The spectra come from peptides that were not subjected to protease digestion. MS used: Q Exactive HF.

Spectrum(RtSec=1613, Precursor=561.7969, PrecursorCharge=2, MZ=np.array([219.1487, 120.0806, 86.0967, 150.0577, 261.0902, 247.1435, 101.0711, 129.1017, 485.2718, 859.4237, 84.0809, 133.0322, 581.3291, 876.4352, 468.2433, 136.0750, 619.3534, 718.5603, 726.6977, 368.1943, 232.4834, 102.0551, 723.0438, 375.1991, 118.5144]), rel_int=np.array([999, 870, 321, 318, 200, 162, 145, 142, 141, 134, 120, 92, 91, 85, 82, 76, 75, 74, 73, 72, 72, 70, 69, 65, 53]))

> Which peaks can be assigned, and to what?
imm K-NH3 84.0809 | imm L/I 86.0967 | imm Q 101.0711 | imm E 102.0551 | imm F 120.0806 | y1 150.0577 | a2 219.1487 | b2 247.1435 | y2-H2O 261.0902 | b3 375.1991 | internal-VQEK 485.2718 | y5 619.3534 | y7-NH3 859.4237 | y7 876.4352

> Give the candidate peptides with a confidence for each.
FVQEKVLEM - 95%

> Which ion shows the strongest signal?
Ion a2 is the peak at m/z 219.1487: the first 2 residues (FV), charge 1+, minus CO.

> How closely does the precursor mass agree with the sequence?
The calculated m/z comes out at 561.7968, for an error of +0.1 ppm.